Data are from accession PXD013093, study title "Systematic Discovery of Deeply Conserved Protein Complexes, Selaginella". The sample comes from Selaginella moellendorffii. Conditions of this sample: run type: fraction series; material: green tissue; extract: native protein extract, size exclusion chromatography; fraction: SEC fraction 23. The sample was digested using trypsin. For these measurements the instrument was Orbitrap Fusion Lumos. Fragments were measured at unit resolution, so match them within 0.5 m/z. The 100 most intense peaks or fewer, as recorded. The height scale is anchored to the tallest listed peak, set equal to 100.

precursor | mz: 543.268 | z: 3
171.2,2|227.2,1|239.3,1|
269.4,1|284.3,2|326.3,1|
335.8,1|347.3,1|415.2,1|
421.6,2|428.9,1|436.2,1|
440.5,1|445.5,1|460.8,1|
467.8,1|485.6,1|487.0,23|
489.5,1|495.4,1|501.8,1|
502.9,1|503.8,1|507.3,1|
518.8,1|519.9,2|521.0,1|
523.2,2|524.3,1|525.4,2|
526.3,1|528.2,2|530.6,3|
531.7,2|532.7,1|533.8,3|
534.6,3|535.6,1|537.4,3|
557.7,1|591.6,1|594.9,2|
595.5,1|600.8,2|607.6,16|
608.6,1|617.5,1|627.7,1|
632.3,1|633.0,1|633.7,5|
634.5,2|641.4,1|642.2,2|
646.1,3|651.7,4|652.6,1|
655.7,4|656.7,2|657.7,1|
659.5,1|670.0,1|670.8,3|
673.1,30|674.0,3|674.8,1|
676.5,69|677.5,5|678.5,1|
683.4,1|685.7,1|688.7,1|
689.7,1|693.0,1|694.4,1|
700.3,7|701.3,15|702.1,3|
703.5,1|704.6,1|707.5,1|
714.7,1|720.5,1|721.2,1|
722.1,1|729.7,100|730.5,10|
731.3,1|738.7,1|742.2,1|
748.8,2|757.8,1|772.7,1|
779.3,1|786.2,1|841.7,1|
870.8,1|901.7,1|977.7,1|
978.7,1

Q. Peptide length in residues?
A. Peptide length = 14 residues.

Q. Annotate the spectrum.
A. 607.6: y10++ | 673.1: y11++ | 729.7: y12++ | 487.0: y12+++ | 530.6: b5

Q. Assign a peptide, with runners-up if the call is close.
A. AVLMDEIWHSVGDR, probability 0.99

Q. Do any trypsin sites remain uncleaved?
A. Zero.

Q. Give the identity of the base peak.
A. The peak at m/z 729.7 belongs to y12++, i.e. the last 12 residues (LMDEIWHSVGDR), charge 2+.

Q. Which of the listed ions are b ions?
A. b5.